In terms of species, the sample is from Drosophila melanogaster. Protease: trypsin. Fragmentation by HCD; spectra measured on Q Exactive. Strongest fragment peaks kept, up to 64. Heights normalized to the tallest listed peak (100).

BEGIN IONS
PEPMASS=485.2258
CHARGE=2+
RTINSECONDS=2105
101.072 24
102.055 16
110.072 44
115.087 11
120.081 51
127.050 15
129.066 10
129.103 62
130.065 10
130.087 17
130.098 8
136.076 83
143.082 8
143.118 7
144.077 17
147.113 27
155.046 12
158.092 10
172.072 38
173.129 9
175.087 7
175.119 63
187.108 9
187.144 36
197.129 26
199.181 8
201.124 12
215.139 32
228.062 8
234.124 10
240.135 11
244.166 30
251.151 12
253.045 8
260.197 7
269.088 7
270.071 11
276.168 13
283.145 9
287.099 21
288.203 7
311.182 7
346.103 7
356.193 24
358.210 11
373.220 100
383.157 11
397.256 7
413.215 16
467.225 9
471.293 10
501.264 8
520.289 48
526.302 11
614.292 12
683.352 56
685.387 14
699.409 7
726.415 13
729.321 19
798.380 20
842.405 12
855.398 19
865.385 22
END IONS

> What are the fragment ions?
175.119 = y1; 276.168 = y2; 373.220 = y3; 520.289 = y4; 683.352 = y5; 798.380 = y6; 855.398 = y7; 172.072 = b2; 287.099 = b3; 158.092 = y1-NH3; 356.193 = y3-NH3; 155.046 = b2-NH3; 269.088 = b3-H2O; 270.071 = b3-NH3; 144.077 = a2; 120.081 = immonium F; 136.076 = immonium Y

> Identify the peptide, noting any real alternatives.
NGDYFPTR (confidence 99%)

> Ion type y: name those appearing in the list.
y1, y2, y3, y4, y5, y6 and y7.

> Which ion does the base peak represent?
The signal at m/z 373.220 corresponds to y3, namely the last 3 residues (PTR), charge 1+.

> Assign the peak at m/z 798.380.
m/z 798.380 corresponds to y6, i.e. the last 6 residues (DYFPTR), charge 1+.